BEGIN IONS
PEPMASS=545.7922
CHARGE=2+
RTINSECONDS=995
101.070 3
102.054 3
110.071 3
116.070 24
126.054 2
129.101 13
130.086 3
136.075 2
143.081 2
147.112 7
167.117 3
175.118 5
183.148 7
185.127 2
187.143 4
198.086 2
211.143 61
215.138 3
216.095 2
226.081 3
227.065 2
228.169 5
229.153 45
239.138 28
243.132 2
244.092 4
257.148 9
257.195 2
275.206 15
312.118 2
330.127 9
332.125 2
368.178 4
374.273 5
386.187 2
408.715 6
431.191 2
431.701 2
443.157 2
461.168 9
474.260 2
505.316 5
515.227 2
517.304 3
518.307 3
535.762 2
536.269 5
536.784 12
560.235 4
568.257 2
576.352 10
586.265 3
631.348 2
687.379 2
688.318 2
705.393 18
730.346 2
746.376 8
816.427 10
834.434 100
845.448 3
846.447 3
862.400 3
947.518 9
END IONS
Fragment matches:
102.054 imm. E
116.070 a1+
129.101 y1-H2O+
130.086 y1-NH3+
147.112 y1+
215.138 internal IE-CO
228.169 internal VK
229.153 a2+
239.138 b2-H2O+
243.132 internal IE
257.148 b2+
257.195 y2-H2O+
275.206 y2+
312.118 internal EEA-H2O
330.127 internal EEA
332.125 internal EAM
368.178 b3-H2O+
374.273 y3+
386.187 b3+
408.715 y7-H2O++
431.191 internal EAMV
461.168 internal EEAM
474.260 y8++
505.316 y4+
515.227 b4+
536.784 precursor-H2O++
568.257 b5-H2O+
576.352 y5+
586.265 b5+
687.379 y6-H2O+
705.393 y6+
816.427 y7-H2O+
834.434 y7+
947.518 y8+
Putative peptide: [+42.0106]-TIEEAMVKK
Chance of being right: 99%
Calculated mass: 1089.5740 Da
Matched intensity: 72%
Cleavages seen: 8 of 8
Residues whose order the peaks leave open: none

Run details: Species sampled: Homo sapiens. Proteins were digested with trypsin. Ions fragmented via HCD.